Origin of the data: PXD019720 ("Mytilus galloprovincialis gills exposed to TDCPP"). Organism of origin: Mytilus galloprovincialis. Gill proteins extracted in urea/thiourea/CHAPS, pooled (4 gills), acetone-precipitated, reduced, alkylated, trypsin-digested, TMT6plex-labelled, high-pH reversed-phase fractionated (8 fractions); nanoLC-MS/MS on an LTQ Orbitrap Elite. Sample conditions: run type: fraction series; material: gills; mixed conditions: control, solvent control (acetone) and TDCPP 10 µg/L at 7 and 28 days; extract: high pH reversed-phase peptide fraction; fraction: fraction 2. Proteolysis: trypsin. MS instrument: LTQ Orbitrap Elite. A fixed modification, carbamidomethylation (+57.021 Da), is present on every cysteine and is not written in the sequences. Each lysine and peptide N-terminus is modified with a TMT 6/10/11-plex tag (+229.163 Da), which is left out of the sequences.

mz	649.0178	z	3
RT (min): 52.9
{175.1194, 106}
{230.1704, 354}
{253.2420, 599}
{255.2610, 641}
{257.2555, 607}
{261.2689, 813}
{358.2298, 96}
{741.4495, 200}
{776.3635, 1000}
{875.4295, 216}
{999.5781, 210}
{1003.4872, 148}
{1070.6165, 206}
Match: QSTDDVAGPSPEKR
Confidence: fairly confident
Mods: only the fixed ones | Error: -0.1 ppm | Matched intensity: 49% | Bonds covered: 6 of 13 | Protein match: C2H2-type domain-containing protein (MGAL_10B092752, A0A8B6CPA9) | Location: 320-333 | Protein's organism: Mytilus galloprovincialis
Annotated peaks:
* 175.12 = y1
* 230.17 = intact tag
* 358.23 = b1
* 741.45 = y4-NH3
* 776.36 = b5
* 875.43 = b6
* 999.58 = y7
* 1003.49 = b8
* 1070.62 = y8